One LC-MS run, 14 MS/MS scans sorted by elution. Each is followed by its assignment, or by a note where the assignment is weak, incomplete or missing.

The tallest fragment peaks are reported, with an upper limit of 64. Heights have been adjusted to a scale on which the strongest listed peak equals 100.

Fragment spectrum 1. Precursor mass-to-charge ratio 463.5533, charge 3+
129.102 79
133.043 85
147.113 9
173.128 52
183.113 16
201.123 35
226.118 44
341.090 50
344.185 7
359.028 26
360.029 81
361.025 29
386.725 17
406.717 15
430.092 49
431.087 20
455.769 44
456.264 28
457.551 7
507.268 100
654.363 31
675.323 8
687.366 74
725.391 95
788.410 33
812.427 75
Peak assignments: 147.113 is y1+, 687.366 is y6+, 344.185 is y6++, 788.410 is y7+, 507.268 is y9++, 129.102 is y1-H2O+, 457.551 is p-H2O+++, 133.043 is C(cam) immonium
Suggested sequence: QSC[Carbamidomethyl]PQTPDKAEK (probable, 90%)
Formula: C56H93N17O22S | Stretches of unproven order: Q1-C3, P4-Q5, P7-E11

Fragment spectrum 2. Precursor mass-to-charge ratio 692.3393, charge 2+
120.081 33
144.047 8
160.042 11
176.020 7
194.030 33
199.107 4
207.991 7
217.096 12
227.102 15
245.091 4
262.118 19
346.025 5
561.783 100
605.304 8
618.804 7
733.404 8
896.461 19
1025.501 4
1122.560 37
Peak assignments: 605.304 is y5+, 733.404 is y6+, 896.461 is y7+, 1025.501 is y8+, 1122.560 is y9+, 561.783 is y9++, 618.804 is y10++, 262.118 is b2+, 245.091 is b2-NH3+, 199.107 is PE-CO internal, 227.102 is PE internal, 120.081 is F immonium
Suggested sequence: FNPEYKEMGLR (confident, 99%)
Formula: C62H94N16O18S | Stretches of unproven order: E7-R11

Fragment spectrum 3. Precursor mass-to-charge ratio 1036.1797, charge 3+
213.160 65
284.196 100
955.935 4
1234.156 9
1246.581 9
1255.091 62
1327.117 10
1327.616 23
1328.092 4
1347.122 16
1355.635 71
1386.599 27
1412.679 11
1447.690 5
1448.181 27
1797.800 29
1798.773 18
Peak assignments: 1797.800 is y16+, 955.935 is y17++, 1255.091 is y23++, 1327.117 is y25++, 1355.635 is y26++, 1447.690 is y28++, 213.160 is b2+, 284.196 is b3+, 1246.581 is y23-NH3++, 1347.122 is y26-NH3++, 1327.616 is y25++ 13C
Suggested sequence: VIAIGGSPSSVIDLPHGGTC[Carbamidomethyl]NDYILNHDGK (possible, 60%)

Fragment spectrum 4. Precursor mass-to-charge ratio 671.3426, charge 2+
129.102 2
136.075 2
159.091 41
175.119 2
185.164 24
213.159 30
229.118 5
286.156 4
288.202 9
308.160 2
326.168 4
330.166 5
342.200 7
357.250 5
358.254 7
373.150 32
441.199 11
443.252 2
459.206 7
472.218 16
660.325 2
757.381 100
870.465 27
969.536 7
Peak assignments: 175.119 is y1+, 660.325 is y6+, 757.381 is y7+, 870.465 is y8+, 969.536 is y9+, 373.150 is b3+, 472.218 is b4+, 185.164 is VL-CO internal, 213.159 is VL internal, 286.156 is WV internal, 159.091 is W immonium
Suggested sequence: ADWVLPGLEEGR (probable, 90%)
Formula: C60H92N16O19 | Stretches of unproven order: A1-W3, G7-G11

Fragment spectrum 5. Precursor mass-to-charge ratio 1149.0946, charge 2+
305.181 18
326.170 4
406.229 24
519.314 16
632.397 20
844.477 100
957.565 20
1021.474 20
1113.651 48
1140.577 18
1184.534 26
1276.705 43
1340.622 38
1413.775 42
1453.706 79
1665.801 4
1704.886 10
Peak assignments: 305.181 is y3+, 406.229 is y4+, 519.314 is y5+, 632.397 is y6+, 844.477 is y8+, 957.565 is y9+, 1113.651 is y11+, 1276.705 is y12+, 1413.775 is y13+, 1704.886 is y15+, 1021.474 is b9+, 1184.534 is b10+, 1340.622 is b12+, 1453.706 is b13+, 1665.801 is b15+, 1140.577 is p-NH3++, 326.170 is IPD internal
Suggested sequence: TGSLYAYQHYGVIPDILTSAK (confident, 99%)
Formula: C106H161N25O32 | Stretches of unproven order: T1-A6, Y7-Q8, G11-V12, P14-D15, S19-K21

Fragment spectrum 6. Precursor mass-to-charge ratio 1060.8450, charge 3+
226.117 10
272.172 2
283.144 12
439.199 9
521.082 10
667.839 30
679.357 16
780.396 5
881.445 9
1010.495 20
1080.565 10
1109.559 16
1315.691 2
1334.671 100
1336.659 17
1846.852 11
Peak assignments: 272.172 is y2+, 679.357 is y5+, 780.396 is y6+, 881.445 is y7+, 1010.495 is y8+, 1109.559 is y9+, 1334.671 is y11+, 667.839 is y11++, 439.199 is b3+, 1846.852 is b16+, 283.144 is a2+, 226.117 is PQ internal
Suggested sequence: FYQASTSEMFGKVQEIPQVETTPFYPR (probable, 90%)
Formula: C146H214N34O44S | Stretches of unproven order: F1-Q3, A4-I16, P17-Q18, P23-Y25, P26-R27

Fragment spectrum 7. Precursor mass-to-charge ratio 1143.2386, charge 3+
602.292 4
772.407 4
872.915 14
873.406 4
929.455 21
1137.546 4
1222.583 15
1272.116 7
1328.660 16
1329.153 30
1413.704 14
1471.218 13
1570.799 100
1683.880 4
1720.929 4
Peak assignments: 1570.799 is y14+, 1683.880 is y15+, 1222.583 is y22++, 1272.116 is y23++, 1328.660 is y24++, 1413.704 is y26++, 1471.218 is y27++, 602.292 is b5+, 772.407 is b7+, 872.915 is b16++, 929.455 is b17++, 1137.546 is p-NH3+++, 1329.153 is y24++ 13C
Suggested sequence: MLNKDGILVSASC[Carbamidomethyl]SMHLPEDDLNNILLTSAR (possible, 60%)

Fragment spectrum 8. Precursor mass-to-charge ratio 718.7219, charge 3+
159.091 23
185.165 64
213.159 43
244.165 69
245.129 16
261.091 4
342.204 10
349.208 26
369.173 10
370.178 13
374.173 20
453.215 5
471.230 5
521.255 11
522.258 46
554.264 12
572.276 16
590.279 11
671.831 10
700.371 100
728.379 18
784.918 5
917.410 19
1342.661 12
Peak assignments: 244.165 is y2+, 1342.661 is y11+, 671.831 is y11++, 728.379 is y12++, 784.918 is y13++, 213.159 is b2+, 342.204 is b3+, 185.165 is a2+, 245.129 is ML internal, 261.091 is EM internal, 374.173 is LEM internal
Suggested sequence: VLEMLILGEEQHELYLPK (probable, 90%)
Formula: C99H160N22O29S | Stretches of unproven order: V1-L2, M4-L5, G8-L16, P17-K18

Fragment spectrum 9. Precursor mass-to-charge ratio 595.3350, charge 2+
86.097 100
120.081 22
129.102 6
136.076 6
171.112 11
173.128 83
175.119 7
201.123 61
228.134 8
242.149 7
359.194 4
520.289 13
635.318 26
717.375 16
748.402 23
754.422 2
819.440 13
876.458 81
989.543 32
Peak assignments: 175.119 is y1+, 520.289 is y4+, 635.318 is y5+, 748.402 is y6+, 819.440 is y7+, 876.458 is y8+, 989.543 is y9+, 201.123 is b2+, 173.128 is a2+, 171.112 is LG internal, 242.149 is LGA internal, 86.097 is L/I immonium
Suggested sequence: SLLGALDMTLR (confident, 99%)
Formula: C51H92N14O16S | Stretches of unproven order: S1-L2, M8-L10

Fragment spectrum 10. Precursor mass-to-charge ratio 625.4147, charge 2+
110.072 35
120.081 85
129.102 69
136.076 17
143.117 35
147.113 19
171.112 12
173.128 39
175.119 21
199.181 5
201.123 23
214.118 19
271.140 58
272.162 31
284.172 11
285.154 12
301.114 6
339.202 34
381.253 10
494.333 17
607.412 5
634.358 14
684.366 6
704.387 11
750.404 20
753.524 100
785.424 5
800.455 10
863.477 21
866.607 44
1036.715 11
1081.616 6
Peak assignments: 147.113 is y1+, 753.524 is y7+, 866.607 is y8+, 1036.715 is y10+, 214.118 is b2+, 271.140 is b3+, 129.102 is y1-H2O+, 634.358 is b7-NH3+, 285.154 is NGI internal, 381.253 is GILP internal, 494.333 is PGLLI internal
Suggested sequence: VNGILPGLLILK (probable, 90%)
Formula: C60H108N14O14 | Stretches of unproven order: V1-N2, P6-L11

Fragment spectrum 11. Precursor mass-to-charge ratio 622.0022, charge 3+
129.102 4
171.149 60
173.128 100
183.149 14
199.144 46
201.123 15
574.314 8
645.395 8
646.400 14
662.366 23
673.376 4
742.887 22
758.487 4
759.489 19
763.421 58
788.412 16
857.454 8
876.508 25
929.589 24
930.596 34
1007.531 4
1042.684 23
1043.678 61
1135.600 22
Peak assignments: 662.366 is y6+, 763.421 is y7+, 876.508 is y8+, 1007.531 is y9+, 1135.600 is y11+, 673.376 is y13++, 201.123 is b2+, 857.454 is b10+, 129.102 is y1-H2O+, 173.128 is a2+
Suggested sequence: SLGGGFPIGAMLTTTELAK (probable, 90%)
Formula: C83H138N20O26S | Stretches of unproven order: S1-L2, G3-F6, P7-I8, G9-A10, T14-K19

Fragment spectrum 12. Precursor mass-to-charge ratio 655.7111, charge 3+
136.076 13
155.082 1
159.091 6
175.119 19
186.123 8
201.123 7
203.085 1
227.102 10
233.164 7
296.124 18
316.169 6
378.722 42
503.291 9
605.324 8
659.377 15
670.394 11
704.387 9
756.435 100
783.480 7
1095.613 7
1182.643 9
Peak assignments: 175.119 is y1+, 503.291 is y4+, 659.377 is y6+, 756.435 is y7+, 378.722 is y7++, 1182.643 is y11+, 203.085 is b2+, 316.169 is b3+, 670.394 is b7+, 783.480 is b8+, 155.082 is PG internal, 201.123 is SI internal, 227.102 is PE internal
Suggested sequence: MALLLAGLPESIPGVTLNR (probable, 90%)
Formula: C88H153N23O25S | Stretches of unproven order: M1-A2, L4-G7, P9-I12, G14-V15, T16-N18

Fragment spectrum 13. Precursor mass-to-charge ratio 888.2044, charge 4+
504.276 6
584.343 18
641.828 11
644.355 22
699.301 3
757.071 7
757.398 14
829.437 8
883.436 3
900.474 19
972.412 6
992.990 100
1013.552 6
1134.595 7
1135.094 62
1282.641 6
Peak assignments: 644.355 is y5+, 829.437 is y7+, 900.474 is y8+, 1013.552 is y9+, 992.990 is y17++, 1134.595 is y20++, 584.343 is b5+, 1282.641 is b11+, 883.436 is y8-NH3+
Suggested sequence: IQTLQPQDC[Carbamidomethyl]VVLAVPPQQFENMLAANPVLC[Carbamidomethyl]R (possible, 60%)

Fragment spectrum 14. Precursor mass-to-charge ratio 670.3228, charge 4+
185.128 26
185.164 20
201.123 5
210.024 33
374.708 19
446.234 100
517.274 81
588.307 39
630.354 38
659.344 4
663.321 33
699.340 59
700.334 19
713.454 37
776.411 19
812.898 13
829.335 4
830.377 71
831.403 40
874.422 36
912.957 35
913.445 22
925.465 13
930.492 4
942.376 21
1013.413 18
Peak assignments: 588.307 is y5+, 659.344 is y6+, 930.492 is y9+, 699.340 is b6+, 830.377 is b7+
Suggested sequence: QREAVDMVSTAFHEM[Oxidation]VATANEVAR (possible, 55%)

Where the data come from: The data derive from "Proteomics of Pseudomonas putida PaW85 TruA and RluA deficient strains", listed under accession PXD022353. This one is from Pseudomonas putida KT2440. Conditions of this sample: strain: PaW85 (KT2440 isogenic); material: whole cells; genotype: wild type; medium: M9 glucose + casamino acids; time: mid-log phase. Enzyme used for proteolysis: trypsin. The instrument used was LTQ Orbitrap XL.